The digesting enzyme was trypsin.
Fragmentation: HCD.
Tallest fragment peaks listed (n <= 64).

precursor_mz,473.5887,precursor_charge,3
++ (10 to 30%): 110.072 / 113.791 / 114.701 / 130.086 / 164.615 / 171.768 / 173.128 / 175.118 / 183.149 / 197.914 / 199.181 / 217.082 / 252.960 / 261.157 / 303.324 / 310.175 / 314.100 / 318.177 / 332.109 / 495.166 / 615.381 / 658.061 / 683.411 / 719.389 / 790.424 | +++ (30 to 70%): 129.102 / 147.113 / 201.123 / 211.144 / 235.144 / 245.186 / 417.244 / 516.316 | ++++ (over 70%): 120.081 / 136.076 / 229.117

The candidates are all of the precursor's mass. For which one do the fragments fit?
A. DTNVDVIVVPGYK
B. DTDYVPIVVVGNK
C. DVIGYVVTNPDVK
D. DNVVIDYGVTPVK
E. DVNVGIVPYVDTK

DTDYVPIVVVGNK, choice B.

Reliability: 0.99
Interpreted peaks:
  136.076 imm. Y
  129.102 y1-H2O
  147.113 y1
  417.244 y4
  516.316 y5
  318.177 y3
  130.086 y1-NH3
  261.157 y2
  615.381 y6
  495.166 b4
  217.082 b2
  332.109 b3
  314.100 b3-H2O